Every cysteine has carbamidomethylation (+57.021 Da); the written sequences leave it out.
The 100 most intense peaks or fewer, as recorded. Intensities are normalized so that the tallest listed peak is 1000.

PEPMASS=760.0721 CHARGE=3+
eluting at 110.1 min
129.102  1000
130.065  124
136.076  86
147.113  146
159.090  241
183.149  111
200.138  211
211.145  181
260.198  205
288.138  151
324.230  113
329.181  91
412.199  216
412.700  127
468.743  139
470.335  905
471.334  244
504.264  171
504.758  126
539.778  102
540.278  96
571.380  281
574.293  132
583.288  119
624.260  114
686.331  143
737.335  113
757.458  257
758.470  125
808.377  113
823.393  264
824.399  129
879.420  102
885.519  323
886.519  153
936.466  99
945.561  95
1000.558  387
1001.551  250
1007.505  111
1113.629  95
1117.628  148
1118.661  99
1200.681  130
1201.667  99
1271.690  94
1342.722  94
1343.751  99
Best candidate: AKEDLEHLAASLDGAWTPLLK (secure, 99%)
PTMs: none | Intensity explained: 79% | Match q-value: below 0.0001 | From protein: Laminin subunit alpha-5 (Lama5, F1MAN8) | Residues whose order the peaks leave open: A1-K2, D4-E6, G14-A15, P18-L19
Peak identities:
- y1-H2O+, 129.102
- y1+, 147.113
- Imm-W, 159.090
- int(PL-CO), 183.149
- b2+, 200.138
- int(PL), 211.145
- y2+, 260.198
- int(PLL), 324.230
- b3+, 329.181
- b7++, 412.199
- b7++ M+1, 412.700
- b8++, 468.743
- y4+, 470.335
- y4+ M+1, 471.334
- b9++, 504.264
- b10++, 539.778
- b10++ M+1, 540.278
- y5+, 571.380
- b11-H2O++, 574.293
- b11++, 583.288
- b6+, 686.331
- y6+, 757.458
- b7+, 823.393
- b7+ M+1, 824.399
- y8+, 885.519
- y8+ M+1, 886.519
- b8+, 936.466
- y9+, 1000.558
- b9+, 1007.505
- y10+, 1113.629
- y11+, 1200.681
- y12+, 1271.690
- y13+, 1342.722

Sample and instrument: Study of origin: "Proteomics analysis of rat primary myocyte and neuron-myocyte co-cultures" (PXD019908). Taxonomy: Rattus norvegicus. enzyme=trypsin. Source instrument: Q Exactive.